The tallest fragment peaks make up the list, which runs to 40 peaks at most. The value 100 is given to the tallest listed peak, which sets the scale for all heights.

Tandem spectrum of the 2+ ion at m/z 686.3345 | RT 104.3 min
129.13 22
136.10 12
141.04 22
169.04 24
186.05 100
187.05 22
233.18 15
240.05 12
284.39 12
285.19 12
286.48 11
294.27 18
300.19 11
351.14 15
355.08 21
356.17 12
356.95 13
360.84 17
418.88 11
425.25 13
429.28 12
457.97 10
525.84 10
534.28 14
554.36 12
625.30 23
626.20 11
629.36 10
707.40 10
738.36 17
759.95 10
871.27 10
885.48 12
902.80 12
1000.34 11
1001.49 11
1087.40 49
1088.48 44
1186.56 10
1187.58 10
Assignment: ANVSDFLAEMFK
How sure: 99%
Modifications: none | Molecular formula: C62H94N14O19S | Calculated monoisotopic mass: 1370.6540 Da | Matched intensity: 51% | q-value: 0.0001 | Measured neutral mass: 1370.654 Da | Residues whose order the peaks leave open: A1-N2, S4-D5, F11-K12
Labelled peaks: 129.13 [y1-18]; 169.04 [b2-17]; 186.05 [b2]; 285.19 [b3]; 294.27 [y2]; 355.08 [b4-17]; 360.84 [y6-18^2]; 425.25 [y3]; 554.36 [y4]; 625.30 [y5]; 626.20 [y5+i]; 738.36 [y6]; 885.48 [y7]; 1087.40 [y9]; 1186.56 [y10]

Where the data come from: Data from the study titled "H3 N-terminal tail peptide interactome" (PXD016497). In terms of species, the sample is from Xenopus laevis. Sample conditions: material: egg extract; extract: biotinylated H3.3 N-terminal tail peptide pull-down, streptavidin beads. Cleaved with trypsin. These are HCD spectra acquired on Orbitrap Fusion. Fragment masses are of low resolution, good to about 0.5 m/z.